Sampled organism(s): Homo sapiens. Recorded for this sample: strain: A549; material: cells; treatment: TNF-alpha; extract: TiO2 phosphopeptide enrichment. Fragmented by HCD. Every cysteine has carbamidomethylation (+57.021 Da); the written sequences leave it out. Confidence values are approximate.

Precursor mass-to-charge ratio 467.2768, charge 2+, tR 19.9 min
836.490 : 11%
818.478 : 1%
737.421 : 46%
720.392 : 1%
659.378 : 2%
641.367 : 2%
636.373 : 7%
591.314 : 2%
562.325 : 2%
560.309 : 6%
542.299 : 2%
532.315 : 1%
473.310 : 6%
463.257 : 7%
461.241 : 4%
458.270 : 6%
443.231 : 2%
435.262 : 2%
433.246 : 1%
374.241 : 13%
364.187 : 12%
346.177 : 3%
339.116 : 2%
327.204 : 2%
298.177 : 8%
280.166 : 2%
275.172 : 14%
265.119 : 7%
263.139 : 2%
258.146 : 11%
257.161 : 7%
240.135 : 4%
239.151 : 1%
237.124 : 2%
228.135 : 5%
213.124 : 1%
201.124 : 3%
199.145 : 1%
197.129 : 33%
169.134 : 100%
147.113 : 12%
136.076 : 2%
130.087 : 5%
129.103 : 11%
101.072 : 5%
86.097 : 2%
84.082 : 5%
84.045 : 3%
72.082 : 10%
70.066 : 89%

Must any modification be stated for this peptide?
No.

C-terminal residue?
K (lysine).

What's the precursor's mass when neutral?
The calculation (m/z − 1.00728) × 2 returns 932.539 Da.

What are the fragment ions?
70.07: imm(P), 72.08: imm(V), 84.05: imm(Q-NH3), 84.08: imm(K-NH3), 101.07: imm(Q), 129.10: y1-H2O, 130.09: y1-NH3, 136.08: imm(Y), 147.11: y1, 169.13: a2, 197.13: b2, 199.15: internal VV, 201.12: internal VT, 228.14: internal VQ, 237.12: internal TY-CO, 257.16: y2-H2O, 258.15: y2-NH3, 263.14: internal YV, 265.12: internal TY, 275.17: y2, 280.17: b3-H2O, 298.18: b3, 327.20: internal VVQ, 346.18: internal VTY-H2O, 364.19: internal VTY, 374.24: y3, 433.25: a4, 443.23: b4-H2O, 458.27: parent-H2O++, 461.24: b4, 463.26: internal VTYV, 473.31: y4, 532.32: a5, 542.30: b5-H2O, 560.31: b5, 636.37: y5, 641.37: b6-H2O, 659.38: b6, 720.39: y6-NH3, 737.42: y6, 818.48: y7-H2O, 836.49: y7

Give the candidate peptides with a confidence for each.
PVTYVVQK (firm, 99%)

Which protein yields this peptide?
ATP-binding cassette sub-family C member 3 (ABCC3, O15438), residues 894 to 901.